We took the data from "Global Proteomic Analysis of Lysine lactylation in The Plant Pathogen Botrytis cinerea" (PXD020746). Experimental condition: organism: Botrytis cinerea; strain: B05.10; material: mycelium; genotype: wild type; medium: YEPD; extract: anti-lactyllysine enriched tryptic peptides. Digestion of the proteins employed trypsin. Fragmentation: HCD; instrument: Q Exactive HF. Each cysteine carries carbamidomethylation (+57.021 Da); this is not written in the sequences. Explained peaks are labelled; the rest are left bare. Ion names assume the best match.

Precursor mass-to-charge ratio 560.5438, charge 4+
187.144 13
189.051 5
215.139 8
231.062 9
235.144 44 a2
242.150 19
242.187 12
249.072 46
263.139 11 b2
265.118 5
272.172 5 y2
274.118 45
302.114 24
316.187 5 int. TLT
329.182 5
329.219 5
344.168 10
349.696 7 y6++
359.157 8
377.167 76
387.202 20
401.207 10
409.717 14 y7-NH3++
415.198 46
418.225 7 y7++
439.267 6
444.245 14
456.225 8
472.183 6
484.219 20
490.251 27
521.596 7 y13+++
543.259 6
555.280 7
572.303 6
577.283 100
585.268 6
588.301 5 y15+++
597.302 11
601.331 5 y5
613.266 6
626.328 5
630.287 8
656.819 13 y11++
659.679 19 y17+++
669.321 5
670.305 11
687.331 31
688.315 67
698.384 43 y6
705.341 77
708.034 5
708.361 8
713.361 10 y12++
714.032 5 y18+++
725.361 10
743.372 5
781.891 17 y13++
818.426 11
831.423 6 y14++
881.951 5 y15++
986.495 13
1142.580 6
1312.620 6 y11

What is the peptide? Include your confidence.
VYTLTVHLYANEHPESIPR, 0.99

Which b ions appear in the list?
b2.

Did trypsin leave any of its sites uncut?
None present.